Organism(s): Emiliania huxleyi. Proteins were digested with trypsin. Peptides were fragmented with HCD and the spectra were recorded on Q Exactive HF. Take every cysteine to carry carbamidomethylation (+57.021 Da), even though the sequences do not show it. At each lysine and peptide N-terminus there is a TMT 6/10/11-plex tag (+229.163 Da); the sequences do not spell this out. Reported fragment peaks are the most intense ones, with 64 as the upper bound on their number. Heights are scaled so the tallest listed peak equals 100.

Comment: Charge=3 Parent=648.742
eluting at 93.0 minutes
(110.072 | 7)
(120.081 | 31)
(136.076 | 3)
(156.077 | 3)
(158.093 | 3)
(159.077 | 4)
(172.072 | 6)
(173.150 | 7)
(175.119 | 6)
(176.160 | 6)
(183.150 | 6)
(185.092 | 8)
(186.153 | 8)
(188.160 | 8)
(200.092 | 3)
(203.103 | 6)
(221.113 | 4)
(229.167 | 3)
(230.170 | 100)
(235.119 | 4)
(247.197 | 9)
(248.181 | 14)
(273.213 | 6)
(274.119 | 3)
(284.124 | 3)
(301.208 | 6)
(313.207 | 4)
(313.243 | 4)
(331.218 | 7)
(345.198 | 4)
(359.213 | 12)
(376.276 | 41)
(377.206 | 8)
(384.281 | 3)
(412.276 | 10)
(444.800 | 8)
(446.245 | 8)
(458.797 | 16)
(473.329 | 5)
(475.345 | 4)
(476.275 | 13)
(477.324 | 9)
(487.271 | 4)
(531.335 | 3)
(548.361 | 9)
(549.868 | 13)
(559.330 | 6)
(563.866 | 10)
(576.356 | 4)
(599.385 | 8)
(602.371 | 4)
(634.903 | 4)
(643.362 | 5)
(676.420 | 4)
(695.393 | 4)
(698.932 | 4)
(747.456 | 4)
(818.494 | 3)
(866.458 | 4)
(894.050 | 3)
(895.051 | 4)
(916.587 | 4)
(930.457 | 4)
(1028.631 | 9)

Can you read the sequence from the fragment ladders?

For the precursor at m/z 648.742 in charge state 3+, the neutral mass is 1943.204 Da.

The y-ion series, read from the C-terminus, with a start of 19.018 (water plus a proton):
y1 376.276: +357.258 = K(+229.16)
y2 477.324: +101.048 = T
y3 548.361: +71.037 = A
y4 676.420: +128.059 = Q
y5 747.456: +71.036 = A
y6 818.494: +71.038 = A
y8 1028.631: +210.137 = a gap, perhaps L/I + P
Intact peptide (MH+) less the final y ion: 915.58 = an unread stretch

With a proton (1.007) as the starting point, the b ladder from the N-terminus reads:
b1 359.213: +358.206 = E with the terminal +229.16
b2 446.245: +87.032 = S
b3 559.330: +113.085 = L/I
b4 916.587: +357.257 = K(+229.16)

Result: ESLK(210.137 Da)AAQATK, incomplete where a mass is shown. I and L are not distinguished.

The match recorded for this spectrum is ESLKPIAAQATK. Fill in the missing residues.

The gap of 210.137 is PI, calculated 210.137.
Whole peptide: calculated 1943.202 Da, measured 1943.204.

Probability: 0.99
Matched peaks:
mz,ion
376.276,y1
477.324,y2
548.361,y3
676.420,y4
747.456,y5
818.494,y6
1028.631,y8
359.213,b1
446.245,b2
559.330,b3
916.587,b4
458.797,b4++
563.866,b6++
599.385,b7++
634.903,b8++
698.932,b9++
331.218,a1
531.335,a3
230.170,intact tag